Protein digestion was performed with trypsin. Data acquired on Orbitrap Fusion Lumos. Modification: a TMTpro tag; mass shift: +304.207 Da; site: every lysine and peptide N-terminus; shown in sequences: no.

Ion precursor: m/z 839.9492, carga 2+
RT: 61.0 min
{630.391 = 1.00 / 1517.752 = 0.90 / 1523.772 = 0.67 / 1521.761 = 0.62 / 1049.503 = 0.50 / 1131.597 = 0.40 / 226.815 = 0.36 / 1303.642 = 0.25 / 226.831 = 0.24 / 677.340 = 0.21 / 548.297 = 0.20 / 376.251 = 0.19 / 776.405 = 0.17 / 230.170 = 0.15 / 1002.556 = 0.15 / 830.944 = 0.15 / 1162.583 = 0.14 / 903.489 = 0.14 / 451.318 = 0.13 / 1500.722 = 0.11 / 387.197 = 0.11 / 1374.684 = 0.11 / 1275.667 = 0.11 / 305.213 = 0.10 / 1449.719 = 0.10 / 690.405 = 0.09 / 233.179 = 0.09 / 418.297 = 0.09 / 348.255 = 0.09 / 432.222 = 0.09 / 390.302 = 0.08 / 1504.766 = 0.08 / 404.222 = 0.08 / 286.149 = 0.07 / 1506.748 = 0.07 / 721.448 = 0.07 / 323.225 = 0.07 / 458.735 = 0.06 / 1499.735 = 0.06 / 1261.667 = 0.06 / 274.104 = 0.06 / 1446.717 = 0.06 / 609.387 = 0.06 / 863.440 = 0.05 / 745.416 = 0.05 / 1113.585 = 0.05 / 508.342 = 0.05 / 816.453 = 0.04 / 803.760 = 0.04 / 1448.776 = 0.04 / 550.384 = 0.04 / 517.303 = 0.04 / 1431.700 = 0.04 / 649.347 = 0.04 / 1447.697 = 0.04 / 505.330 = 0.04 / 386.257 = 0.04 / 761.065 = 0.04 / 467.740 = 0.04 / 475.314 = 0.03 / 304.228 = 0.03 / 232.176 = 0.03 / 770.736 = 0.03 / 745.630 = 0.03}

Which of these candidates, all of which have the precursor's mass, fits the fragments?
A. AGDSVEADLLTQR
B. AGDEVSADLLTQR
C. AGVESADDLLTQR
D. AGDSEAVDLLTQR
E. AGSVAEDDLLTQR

Answer: B
The b and y ions that match come to 14 for A, 18 for B, 10 for C, 12 for D and 11 for E.

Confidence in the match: very strong, 99%
Assigned peaks: 274.104 (internal SAD), 286.149 (y2-NH3), 305.213 (intact tag), 348.255 (a1), 376.251 (b1), 387.197 (y3-NH3), 404.222 (y3), 517.303 (y4), 548.297 (b3), 630.391 (y5), 649.347 (a4), 677.340 (b4), 745.416 (y6), 776.405 (b5), 816.453 (y7), 830.944 (precursor-H2O++), 863.440 (b6), 903.489 (y8), 1002.556 (y9), 1049.503 (b8), 1113.585 (y10-H2O), 1131.597 (y10), 1162.583 (b9), 1275.667 (b10), 1303.642 (y12), 1504.766 (b12)